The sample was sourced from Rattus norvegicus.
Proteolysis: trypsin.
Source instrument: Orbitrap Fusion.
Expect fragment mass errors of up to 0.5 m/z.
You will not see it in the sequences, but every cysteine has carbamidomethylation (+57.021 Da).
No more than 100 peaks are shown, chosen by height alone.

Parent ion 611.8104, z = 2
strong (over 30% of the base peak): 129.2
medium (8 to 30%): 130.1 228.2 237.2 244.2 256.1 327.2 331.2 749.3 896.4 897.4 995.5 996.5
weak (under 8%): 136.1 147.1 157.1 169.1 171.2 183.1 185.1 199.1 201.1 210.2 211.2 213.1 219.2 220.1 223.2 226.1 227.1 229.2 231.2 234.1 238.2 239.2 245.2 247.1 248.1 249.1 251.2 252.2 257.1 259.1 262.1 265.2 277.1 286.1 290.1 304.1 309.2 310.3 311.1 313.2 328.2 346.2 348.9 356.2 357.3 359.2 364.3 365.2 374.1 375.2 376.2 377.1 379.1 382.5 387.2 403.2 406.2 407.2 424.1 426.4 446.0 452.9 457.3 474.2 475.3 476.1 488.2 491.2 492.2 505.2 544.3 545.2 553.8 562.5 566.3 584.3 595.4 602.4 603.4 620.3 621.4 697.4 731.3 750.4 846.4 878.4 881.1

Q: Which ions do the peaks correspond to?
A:
147.1	y1 +K
244.2	y2 +P
331.2	y3 +S
491.2	y4 +C
620.3	y5 +E
749.3	y6 +E
896.4	y7 +F
995.5	y8 +V
228.2	b2 +VK
327.2	b3 +V
129.2	y1-H2O
210.2	b2-H2O
211.2	b2-NH3
309.2	b3-H2O
457.3	b4-NH3
492.2	y4 isotope
621.4	y5 isotope
750.4	y6 isotope
897.4	y7 isotope
996.5	y8 isotope

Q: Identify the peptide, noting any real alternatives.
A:
1) VKVFEECSPK: 0.99

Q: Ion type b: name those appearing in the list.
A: b2 and b3.

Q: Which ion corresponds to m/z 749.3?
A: The peak at m/z 749.3 is the ion y6, which here means the last 6 residues (EECSPK), charge 1+.

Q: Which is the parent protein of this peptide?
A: Family with sequence similarity 117, member B (Fam117b, F1M8D5), residues 472 to 481.